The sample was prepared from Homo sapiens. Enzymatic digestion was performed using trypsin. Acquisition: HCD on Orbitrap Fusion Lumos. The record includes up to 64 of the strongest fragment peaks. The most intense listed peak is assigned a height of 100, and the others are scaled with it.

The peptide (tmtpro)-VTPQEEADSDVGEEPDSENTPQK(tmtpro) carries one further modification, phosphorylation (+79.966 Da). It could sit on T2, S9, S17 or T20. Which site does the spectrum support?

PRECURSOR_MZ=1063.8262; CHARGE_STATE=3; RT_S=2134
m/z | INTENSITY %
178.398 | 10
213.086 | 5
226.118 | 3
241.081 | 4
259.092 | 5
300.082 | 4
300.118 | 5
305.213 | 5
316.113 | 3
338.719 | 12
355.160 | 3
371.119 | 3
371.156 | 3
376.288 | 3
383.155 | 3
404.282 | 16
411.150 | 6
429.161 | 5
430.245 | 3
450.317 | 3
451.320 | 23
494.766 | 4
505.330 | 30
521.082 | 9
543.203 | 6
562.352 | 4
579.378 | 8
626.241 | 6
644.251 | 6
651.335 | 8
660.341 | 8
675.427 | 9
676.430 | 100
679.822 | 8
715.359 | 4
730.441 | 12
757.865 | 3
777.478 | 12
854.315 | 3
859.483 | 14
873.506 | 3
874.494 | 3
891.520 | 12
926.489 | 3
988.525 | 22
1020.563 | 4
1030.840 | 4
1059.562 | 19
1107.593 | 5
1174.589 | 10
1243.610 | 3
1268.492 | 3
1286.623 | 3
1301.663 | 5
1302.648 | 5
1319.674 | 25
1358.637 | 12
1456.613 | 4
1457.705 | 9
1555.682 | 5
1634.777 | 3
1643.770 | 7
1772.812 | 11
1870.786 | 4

S9, not T2, is consistent with b2 at 505.330, b6 at 988.525 and b7 at 1059.562. When tested against y9++ at 660.341, y9 at 1319.674 and b11 at 1555.682, the placement at S9 holds and the placement at S17 does not. y4 at 777.478, y5 at 891.520 and y9 at 1319.674 can be matched with the modification on S9, but not with it on T20. The site turns out to be S9: (tmtpro)-VTPQEEADS(ph)DVGEEPDSENTPQK(tmtpro).

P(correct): 0.99
Ions assigned:
213.086 PD internal
226.118 PQ internal
241.081 EE-H2O internal
259.092 EE internal
300.118 PDS internal
305.213 tag ion
316.113 EAD internal
338.719 y3++
355.160 PQE internal
376.288 a1
404.282 b1
429.161 EPDS internal
451.320 y1
505.330 b2
543.203 PDSEN internal
562.352 y2-NH3
579.378 y2
644.251 PDSENT internal
651.335 y9-H2O++
660.341 y9++
676.430 y3
730.441 b4
777.478 y4
859.483 b5
873.506 y5-H2O
874.494 y5-NH3
891.520 y5
988.525 b6
1020.563 y6
1059.562 b7
1107.593 y7
1174.589 b8
1243.610 b9-H3PO4
1301.663 y9-H2O
1302.648 y9-NH3
1319.674 y9
1358.637 b10-H3PO4
1456.613 b10
1457.705 b11-H3PO4
1555.682 b11
1634.777 y12
1643.770 b13-H3PO4
1772.812 b14-H3PO4
1870.786 b14